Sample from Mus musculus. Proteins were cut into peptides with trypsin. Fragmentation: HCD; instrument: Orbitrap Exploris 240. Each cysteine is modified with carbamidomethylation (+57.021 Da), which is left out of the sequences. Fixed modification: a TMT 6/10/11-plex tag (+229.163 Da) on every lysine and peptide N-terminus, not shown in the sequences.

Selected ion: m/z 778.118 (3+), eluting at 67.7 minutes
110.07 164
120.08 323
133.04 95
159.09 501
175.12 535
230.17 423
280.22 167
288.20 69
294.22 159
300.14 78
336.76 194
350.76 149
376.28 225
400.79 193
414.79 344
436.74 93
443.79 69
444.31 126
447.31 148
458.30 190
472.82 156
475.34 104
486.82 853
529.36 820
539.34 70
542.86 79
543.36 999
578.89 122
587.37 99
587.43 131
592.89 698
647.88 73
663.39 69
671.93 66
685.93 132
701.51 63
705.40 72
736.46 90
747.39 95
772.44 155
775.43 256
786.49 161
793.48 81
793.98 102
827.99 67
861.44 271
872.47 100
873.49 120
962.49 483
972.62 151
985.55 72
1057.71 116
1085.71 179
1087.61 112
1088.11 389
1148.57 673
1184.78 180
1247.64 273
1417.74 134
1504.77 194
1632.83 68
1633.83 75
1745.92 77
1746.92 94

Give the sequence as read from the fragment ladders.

With m/z 778.118 and charge 3+, the precursor has a neutral mass of 2331.332 Da.

y ladder as read from the C-terminus, with water plus a proton (19.018) as the base:
y1 175.12: +156.10 = R
y2 288.20: +113.08 = L/I
y4 587.37: +299.17 = a gap that fits L/I + W (order open)
y5 747.39: +160.02 = C(+57.02)
y6 861.44: +114.05 = N
y7 962.49: +101.05 = T
y8 1148.57: +186.08 = W
y9 1247.64: +99.07 = V
y11 1417.74: +170.10 = a gap that fits A + V, or G + L/I (order open)
y12 1504.77: +87.03 = S
y13 1632.83: +128.06 = Q
y14 1745.92: +113.09 = L/I
MH+ minus the last y ion: 586.42 = K(+229.16) with the terminal +229.16

We read the b series from the N-terminus, starting from a proton (1.007):
b1 587.43: +586.42 = K(+229.16) with the terminal +229.16
b? 972.62: +385.19 = a stretch that the mass alone does not identify
b? 1085.71: +113.09 = L/I
b? 1184.78: +99.07 = V

Across the two ladders, b 972.62 to the complement of y 1417.74: 57.01 = G

Sequence with mass gaps: KLQSGLVWTNC[gap 299.17]LR. L stands for leucine or isoleucine, which have the same mass.

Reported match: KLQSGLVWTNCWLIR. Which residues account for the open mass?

299.17: WL, 299.163 by calculation
Whole peptide: calculated 2331.329 Da, measured 2331.332.

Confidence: very high
Ions assigned: imm(C(cam)) = 133.04 | imm(W) = 159.09 | y1 = 175.12 | cleaved tag = 230.17 | y2 = 288.20 | b1²⁺ = 294.22 | b2²⁺ = 350.76 | b3²⁺ = 414.79 | b4²⁺ = 458.30 | b5²⁺ = 486.82 | b6²⁺ = 543.36 | y4 = 587.37 | b1 = 587.43 | b7²⁺ = 592.89 | b8²⁺ = 685.93 | b9²⁺ = 736.46 | y5 = 747.39 | prec-NH3³⁺ = 772.44 | b10²⁺ = 793.48 | b10²⁺ 13C = 793.98 | y6 = 861.44 | b11²⁺ = 873.49 | y7 = 962.49 | b5 = 972.62 | a6 = 1057.71 | b6 = 1085.71 | y8 = 1148.57 | b7 = 1184.78 | y9 = 1247.64 | y11 = 1417.74 | y12 = 1504.77 | y13 = 1632.83 | y13 13C = 1633.83 | y14 = 1745.92 | y14 13C = 1746.92